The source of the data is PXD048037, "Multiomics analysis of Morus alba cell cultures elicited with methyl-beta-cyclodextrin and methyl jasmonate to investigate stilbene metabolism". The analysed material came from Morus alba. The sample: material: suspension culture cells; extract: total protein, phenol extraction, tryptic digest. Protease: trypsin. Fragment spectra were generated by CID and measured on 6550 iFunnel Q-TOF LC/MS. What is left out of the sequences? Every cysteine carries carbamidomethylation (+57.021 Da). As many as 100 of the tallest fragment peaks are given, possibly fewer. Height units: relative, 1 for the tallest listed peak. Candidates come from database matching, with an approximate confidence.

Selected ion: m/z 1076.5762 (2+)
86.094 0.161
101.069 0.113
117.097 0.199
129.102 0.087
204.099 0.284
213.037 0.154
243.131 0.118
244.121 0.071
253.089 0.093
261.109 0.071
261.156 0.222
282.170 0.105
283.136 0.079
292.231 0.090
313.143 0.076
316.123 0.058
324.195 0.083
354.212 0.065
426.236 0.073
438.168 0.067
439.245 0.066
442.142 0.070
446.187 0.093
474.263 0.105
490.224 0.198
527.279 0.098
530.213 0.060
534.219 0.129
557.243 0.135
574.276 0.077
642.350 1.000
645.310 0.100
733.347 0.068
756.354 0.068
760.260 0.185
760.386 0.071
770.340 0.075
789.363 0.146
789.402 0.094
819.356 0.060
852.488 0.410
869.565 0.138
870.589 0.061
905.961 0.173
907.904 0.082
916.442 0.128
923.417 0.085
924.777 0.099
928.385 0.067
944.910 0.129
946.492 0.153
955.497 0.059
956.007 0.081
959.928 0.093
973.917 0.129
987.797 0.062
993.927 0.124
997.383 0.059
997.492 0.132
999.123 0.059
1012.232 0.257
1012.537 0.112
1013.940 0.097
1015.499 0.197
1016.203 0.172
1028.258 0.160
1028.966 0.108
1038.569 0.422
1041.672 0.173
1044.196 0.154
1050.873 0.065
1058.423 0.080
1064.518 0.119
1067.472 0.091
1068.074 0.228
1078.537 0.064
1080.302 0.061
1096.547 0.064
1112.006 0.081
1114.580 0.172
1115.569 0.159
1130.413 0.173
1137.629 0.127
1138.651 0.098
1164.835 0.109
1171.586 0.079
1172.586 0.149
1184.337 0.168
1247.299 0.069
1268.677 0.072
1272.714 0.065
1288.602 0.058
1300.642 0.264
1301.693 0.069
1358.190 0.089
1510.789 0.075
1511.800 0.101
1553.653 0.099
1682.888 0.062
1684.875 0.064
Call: EIVQGPYEVVWPLPANVNK, near certain
PTMs: none; Formula: C101H154N24O28; Calculated monoisotopic mass: 2151.1364 Da; Mass error: +0.7 ppm; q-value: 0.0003; Neutral mass: 2151.138 Da
Identified fragments: 86.094 = imm. L/I; 101.069 = imm. Q; 129.102 = y1-18; 243.131 = b2; 261.156 = y2; 283.136 = internal-QGP; 324.195 = b3-18; 474.263 = y4; 527.279 = b5; 642.350 = y6; 852.488 = y8; 905.961 = y16(2+); 916.442 = b8; 946.492 = y17-18(2+); 955.497 = y17(2+); 956.007 = y17(2+) iso1; 997.492 = b9-18; 1015.499 = b9; 1038.569 = y9; 1068.074 = parent-17(2+); 1096.547 = b10-18; 1114.580 = b10; 1137.629 = y10; 1300.642 = b11; 1510.789 = b13; 1511.800 = y13-17; 1682.888 = y15